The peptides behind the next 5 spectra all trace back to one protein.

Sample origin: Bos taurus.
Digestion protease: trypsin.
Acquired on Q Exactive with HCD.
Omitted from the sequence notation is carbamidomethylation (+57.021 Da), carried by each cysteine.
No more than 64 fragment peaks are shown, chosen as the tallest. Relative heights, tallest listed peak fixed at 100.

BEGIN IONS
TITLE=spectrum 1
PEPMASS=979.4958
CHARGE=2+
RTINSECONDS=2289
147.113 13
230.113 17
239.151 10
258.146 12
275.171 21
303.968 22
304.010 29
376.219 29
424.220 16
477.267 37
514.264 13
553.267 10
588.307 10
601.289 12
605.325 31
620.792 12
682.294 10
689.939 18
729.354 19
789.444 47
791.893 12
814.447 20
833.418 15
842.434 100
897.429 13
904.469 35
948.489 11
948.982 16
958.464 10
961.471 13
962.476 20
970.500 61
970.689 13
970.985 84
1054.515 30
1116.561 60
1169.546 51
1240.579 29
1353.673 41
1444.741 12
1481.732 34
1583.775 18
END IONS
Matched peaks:
| m/z | ion |
|---|---|
| 147.113 | y1+ |
| 275.171 | y2+ |
| 376.219 | y3+ |
| 477.267 | y4+ |
| 605.325 | y5+ |
| 789.444 | y7+ |
| 904.469 | y8+ |
| 1116.561 | y10+ |
| 1444.741 | y13+ |
| 514.264 | b4+ |
| 601.289 | b5+ |
| 729.354 | b6+ |
| 842.434 | b7+ |
| 1054.515 | b9+ |
| 1169.546 | b10+ |
| 1240.579 | b11+ |
| 620.792 | b11++ |
| 1353.673 | b12+ |
| 1481.732 | b13+ |
| 791.893 | b14++ |
| 258.146 | y2-NH3+ |
| 588.307 | y5-NH3+ |
| 239.151 | b2-NH3+ |
| 833.418 | b15-H2O++ |
| 897.429 | b16-H2O++ |
| 814.447 | a7+ |
| 970.500 | precursor-H2O++ |
| 970.985 | precursor-NH3++ |
| 230.113 | int. QT |
Possible sequences:
* VREESQLPDDAIQTTQK, probability 99%

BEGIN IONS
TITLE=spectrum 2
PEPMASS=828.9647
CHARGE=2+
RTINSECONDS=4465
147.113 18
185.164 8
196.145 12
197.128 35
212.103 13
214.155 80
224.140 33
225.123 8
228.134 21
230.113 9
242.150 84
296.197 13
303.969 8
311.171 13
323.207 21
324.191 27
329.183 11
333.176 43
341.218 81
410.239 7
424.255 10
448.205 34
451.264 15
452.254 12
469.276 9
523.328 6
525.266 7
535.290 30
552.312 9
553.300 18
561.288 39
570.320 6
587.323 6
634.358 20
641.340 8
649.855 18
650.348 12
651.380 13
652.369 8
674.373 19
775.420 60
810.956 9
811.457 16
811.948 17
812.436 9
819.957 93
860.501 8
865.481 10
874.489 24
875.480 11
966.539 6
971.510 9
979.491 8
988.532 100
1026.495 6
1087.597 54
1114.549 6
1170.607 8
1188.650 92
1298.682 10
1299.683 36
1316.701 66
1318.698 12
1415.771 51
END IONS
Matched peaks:
| m/z | ion |
|---|---|
| 147.113 | y1+ |
| 333.176 | y3+ |
| 448.205 | y4+ |
| 561.288 | y5+ |
| 674.373 | y6+ |
| 775.420 | y7+ |
| 874.489 | y8+ |
| 988.532 | y9+ |
| 1087.597 | y10+ |
| 1188.650 | y11+ |
| 1316.701 | y12+ |
| 1415.771 | y13+ |
| 242.150 | b2+ |
| 341.218 | b3+ |
| 469.276 | b4+ |
| 570.320 | b5+ |
| 971.510 | y9-NH3+ |
| 1298.682 | y12-H2O+ |
| 1299.683 | y12-NH3+ |
| 649.855 | y12-H2O++ |
| 650.348 | y12-NH3++ |
| 224.140 | b2-H2O+ |
| 225.123 | b2-NH3+ |
| 323.207 | b3-H2O+ |
| 324.191 | b3-NH3+ |
| 451.264 | b4-H2O+ |
| 452.254 | b4-NH3+ |
| 552.312 | b5-H2O+ |
| 553.300 | b5-NH3+ |
| 651.380 | b6-H2O+ |
| 652.369 | b6-NH3+ |
| 865.481 | b8-NH3+ |
| 214.155 | a2+ |
| 819.957 | precursor-H2O++ |
| 212.103 | int. QT-H2O |
| 228.134 | int. VQ |
| 230.113 | int. QT |
| 311.171 | int. VQT-H2O |
| 329.183 | int. VQT |
Possible sequences:
* QLVQTVNVTIIDGEK, probability 99%

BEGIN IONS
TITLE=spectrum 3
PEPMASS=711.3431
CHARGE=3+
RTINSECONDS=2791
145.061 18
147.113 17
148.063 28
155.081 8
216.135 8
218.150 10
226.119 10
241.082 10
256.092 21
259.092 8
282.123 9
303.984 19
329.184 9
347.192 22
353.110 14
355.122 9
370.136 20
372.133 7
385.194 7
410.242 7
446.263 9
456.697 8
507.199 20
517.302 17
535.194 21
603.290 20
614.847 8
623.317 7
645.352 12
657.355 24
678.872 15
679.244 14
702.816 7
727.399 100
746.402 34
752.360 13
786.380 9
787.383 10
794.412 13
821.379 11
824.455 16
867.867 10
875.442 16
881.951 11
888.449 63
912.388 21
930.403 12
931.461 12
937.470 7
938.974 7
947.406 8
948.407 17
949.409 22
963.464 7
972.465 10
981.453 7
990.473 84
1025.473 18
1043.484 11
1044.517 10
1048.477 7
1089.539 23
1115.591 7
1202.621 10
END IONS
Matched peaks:
| m/z | ion |
|---|---|
| 147.113 | y1+ |
| 218.150 | y2+ |
| 347.192 | y3+ |
| 446.263 | y4+ |
| 517.302 | y5+ |
| 645.352 | y6+ |
| 746.402 | y7+ |
| 875.442 | y8+ |
| 990.473 | y9+ |
| 1089.539 | y10+ |
| 1202.621 | y11+ |
| 937.470 | y17++ |
| 259.092 | b2+ |
| 930.403 | b8+ |
| 1043.484 | b9+ |
| 329.184 | y3-H2O+ |
| 972.465 | y9-H2O+ |
| 821.379 | y15-NH3++ |
| 241.082 | b2-H2O+ |
| 752.360 | b7-H2O+ |
| 912.388 | b8-H2O+ |
| 456.697 | b8-H2O++ |
| 1025.473 | b9-H2O+ |
Possible sequences:
* EESKPQACLVDETQAVEAK, probability 99%

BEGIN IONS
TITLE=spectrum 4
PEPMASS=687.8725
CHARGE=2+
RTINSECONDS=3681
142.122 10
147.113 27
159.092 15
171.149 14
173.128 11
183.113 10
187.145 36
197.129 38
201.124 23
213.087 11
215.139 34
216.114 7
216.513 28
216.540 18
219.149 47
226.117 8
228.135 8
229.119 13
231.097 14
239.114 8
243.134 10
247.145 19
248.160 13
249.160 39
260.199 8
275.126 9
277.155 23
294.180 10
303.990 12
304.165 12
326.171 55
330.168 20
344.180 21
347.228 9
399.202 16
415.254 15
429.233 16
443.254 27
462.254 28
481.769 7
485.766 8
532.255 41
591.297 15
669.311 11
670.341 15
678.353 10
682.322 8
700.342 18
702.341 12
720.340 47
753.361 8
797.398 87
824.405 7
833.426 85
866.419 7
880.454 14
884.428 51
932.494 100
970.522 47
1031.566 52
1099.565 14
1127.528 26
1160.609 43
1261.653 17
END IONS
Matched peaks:
| m/z | ion |
|---|---|
| 147.113 | y1+ |
| 248.160 | y2+ |
| 347.228 | y3+ |
| 462.254 | y4+ |
| 591.297 | y5+ |
| 720.340 | y6+ |
| 833.426 | y7+ |
| 932.494 | y8+ |
| 1031.566 | y9+ |
| 1160.609 | y10+ |
| 1261.653 | y11+ |
| 215.139 | b2+ |
| 344.180 | b3+ |
| 443.254 | b4+ |
| 197.129 | b2-H2O+ |
| 326.171 | b3-H2O+ |
| 187.145 | a2+ |
| 415.254 | a4+ |
| 173.128 | int. VT-CO |
| 183.113 | int. VT-H2O |
| 201.124 | int. VT |
| 213.087 | int. TE-H2O |
| 229.119 | int. EV |
| 231.097 | int. TE |
| 243.134 | int. LE |
| 330.168 | int. TEV |
| 429.233 | int. TEVV |
Possible sequences:
* ITEVVLEEDVTK, probability 99%

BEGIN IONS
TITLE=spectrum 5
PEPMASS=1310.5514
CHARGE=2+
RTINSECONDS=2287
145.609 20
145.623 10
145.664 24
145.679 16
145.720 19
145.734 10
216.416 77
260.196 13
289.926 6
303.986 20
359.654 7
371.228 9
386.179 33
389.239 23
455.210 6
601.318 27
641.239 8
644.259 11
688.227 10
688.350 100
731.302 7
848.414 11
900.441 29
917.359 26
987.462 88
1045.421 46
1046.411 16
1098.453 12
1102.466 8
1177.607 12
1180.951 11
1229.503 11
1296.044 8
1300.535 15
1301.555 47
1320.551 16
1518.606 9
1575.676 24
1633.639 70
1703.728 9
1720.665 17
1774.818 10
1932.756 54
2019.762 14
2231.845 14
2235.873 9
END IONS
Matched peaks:
| m/z | ion |
|---|---|
| 260.196 | y2+ |
| 389.239 | y3+ |
| 601.318 | y5+ |
| 688.350 | y6+ |
| 900.441 | y8+ |
| 987.462 | y9+ |
| 1320.551 | y12+ |
| 1575.676 | y15+ |
| 1703.728 | y16+ |
| 386.179 | b4+ |
| 644.259 | b6+ |
| 731.302 | b7+ |
| 917.359 | b9+ |
| 1045.421 | b10+ |
| 1229.503 | b12+ |
| 1300.535 | b13+ |
| 1518.606 | b15+ |
| 1633.639 | b16+ |
| 1720.665 | b17+ |
| 1932.756 | b19+ |
| 2019.762 | b20+ |
| 2231.845 | b22+ |
| 1180.951 | b23++ |
| 371.228 | y3-H2O+ |
| 1301.555 | precursor-H2O++ |
| 455.210 | int. PDEL |
| 641.239 | int. PDSPDE |
Possible sequences:
* RGGDEESGEQPSASMDSPDSPDELK, probability 99%

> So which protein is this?
A-kinase anchoring protein 12 (AKAP12, A0A3Q1MSB2).